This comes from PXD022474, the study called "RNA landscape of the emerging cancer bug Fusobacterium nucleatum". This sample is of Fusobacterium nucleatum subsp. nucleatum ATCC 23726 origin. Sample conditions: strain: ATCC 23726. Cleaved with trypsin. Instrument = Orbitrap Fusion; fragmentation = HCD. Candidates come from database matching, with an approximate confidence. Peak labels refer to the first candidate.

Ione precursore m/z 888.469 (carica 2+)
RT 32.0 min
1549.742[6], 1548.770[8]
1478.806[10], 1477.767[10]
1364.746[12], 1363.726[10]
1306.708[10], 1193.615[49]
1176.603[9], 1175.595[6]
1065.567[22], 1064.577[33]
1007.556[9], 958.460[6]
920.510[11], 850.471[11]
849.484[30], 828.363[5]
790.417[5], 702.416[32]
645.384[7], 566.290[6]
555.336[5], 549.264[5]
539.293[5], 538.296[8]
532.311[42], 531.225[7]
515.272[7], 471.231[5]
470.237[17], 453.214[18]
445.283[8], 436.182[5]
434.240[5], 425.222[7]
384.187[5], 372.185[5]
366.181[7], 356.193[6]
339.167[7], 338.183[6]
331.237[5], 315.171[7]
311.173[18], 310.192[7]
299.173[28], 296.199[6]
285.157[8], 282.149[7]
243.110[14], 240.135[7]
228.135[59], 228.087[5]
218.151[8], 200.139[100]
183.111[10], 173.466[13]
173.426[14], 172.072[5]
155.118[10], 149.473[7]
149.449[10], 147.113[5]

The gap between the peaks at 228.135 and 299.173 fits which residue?
The step is 71.038; alanine (A) has residue mass 71.037 and matches it.

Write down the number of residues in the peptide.
The peptide has 18 residues.

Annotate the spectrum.
| m/z | ion |
|---|---|
| 147.113 | y1 |
| 172.072 | internal NG |
| 200.139 | a2 |
| 218.151 | y2 |
| 228.135 | b2 |
| 243.110 | internal ANG |
| 282.149 | b3-NH3 |
| 285.157 | internal NGI |
| 299.173 | b3 |
| 331.237 | y3 |
| 356.193 | internal IANG |
| 445.283 | y4 |
| 453.214 | b5-NH3 |
| 470.237 | b5 |
| 532.311 | y5 |
| 566.290 | b6-NH3 |
| 702.416 | y7 |
| 849.484 | y8 |
| 1007.556 | y10 |
| 1064.577 | y11 |
| 1176.603 | y12-NH3 |
| 1193.615 | y12 |
| 1306.708 | y13 |
| 1363.726 | y14 |
| 1477.767 | y15 |

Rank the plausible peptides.
NIANGIEGSAFGISNLAK 0.99

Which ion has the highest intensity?
Ion: a2. m/z: 200.139. Corresponds to the first 2 residues (NI), charge 1+, minus CO.

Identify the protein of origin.
Hep/Hag repeat protein (HMPREF0397_0351, D5RAW6), residues 71 to 88.

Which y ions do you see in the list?
y1, y2, y3, y4, y5, y7, y8, y10, y11, y12, y13, y14 and y15.